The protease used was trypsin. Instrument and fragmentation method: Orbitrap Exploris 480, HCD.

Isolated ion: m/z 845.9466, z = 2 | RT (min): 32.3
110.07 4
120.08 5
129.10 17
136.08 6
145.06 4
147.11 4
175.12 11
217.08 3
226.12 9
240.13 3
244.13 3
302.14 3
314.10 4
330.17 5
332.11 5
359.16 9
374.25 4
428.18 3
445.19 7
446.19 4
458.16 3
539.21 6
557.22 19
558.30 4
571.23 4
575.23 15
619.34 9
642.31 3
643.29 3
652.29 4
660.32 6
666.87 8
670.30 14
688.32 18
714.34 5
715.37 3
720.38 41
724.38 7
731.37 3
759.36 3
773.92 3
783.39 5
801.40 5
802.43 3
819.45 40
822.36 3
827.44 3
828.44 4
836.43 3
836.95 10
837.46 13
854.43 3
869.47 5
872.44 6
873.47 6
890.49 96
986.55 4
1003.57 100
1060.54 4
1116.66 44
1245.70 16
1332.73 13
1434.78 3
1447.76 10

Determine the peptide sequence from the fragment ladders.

The neutral mass calculated from the precursor m/z 845.9466 and charge 2+ is 1689.879 Da.

For the y series, read from the C-terminus and start from water plus a proton (19.018):
y1 175.12: +156.10 = R
y3 374.25: +199.13 = maybe A + K; order not shown
y5 619.34: +245.09 = maybe M + N; order not shown
y6 720.38: +101.04 = T
y7 819.45: +99.07 = V
y8 890.49: +71.04 = A
y9 1003.57: +113.08 = L/I
y10 1116.66: +113.09 = L/I
y11 1245.70: +129.04 = E
y12 1332.73: +87.03 = S
y13 1447.76: +115.03 = D
Gap between the last y ion and the whole peptide (MH+): 243.13 = maybe D + K, or R + S; order not shown

Stepping through the b ions from the N-terminus, beginning from a proton (1.007):
b2 145.06: +144.05 = maybe G + S; order not shown
b4 359.16: +214.10 = maybe D + V; order not shown
b5 446.19: +87.03 = S
b6 575.23: +129.04 = E
b7 688.32: +113.09 = L/I
b8 801.40: +113.08 = L/I
b9 872.44: +71.04 = A

The complement of y 1447.76 lies 99.07 from b 145.06: V

Reading, N- to C-terminus: {144.05}VDSELLAVT{245.09}{199.13}R (unresolved stretches are given as masses). L stands for leucine or isoleucine, which have the same mass.

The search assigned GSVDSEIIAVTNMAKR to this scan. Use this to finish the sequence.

GS weighs 144.053, for the gap of 144.05.
NM weighs 245.083, for the gap of 245.09.
AK weighs 199.132, for the gap of 199.13.
The whole peptide comes to 1689.872 Da, against 1689.879 measured.

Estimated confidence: almost certain
Peaks accounted for: 175.12: y1 +R, 374.25: y3 +AK, 619.34: y5 +NM, 720.38: y6 +T, 819.45: y7 +V, 890.49: y8 +A, 1003.57: y9 +I, 1116.66: y10 +I, 1245.70: y11 +E, 1332.73: y12 +S, 666.87: y12++, 1447.76: y13 +D, 724.38: y13++, 773.92: y14++ +V, 145.06: b2 +GS, 359.16: b4 +VD, 446.19: b5 +S, 575.23: b6 +E, 688.32: b7 +I, 801.40: b8 +I, 872.44: b9 +A, 802.43: y7-NH3, 873.47: y8-NH3, 986.55: y9-NH3, 226.12: b3-H2O, 428.18: b5-H2O, 557.22: b6-H2O, 670.30: b7-H2O, 783.39: b8-H2O, 854.43: b9-H2O, 660.32: a7, 217.08: internal SE, 302.14: internal SVD, 314.10: internal DSE-H2O, 330.17: internal SEI, 332.11: internal DSE, 445.19: internal DSEI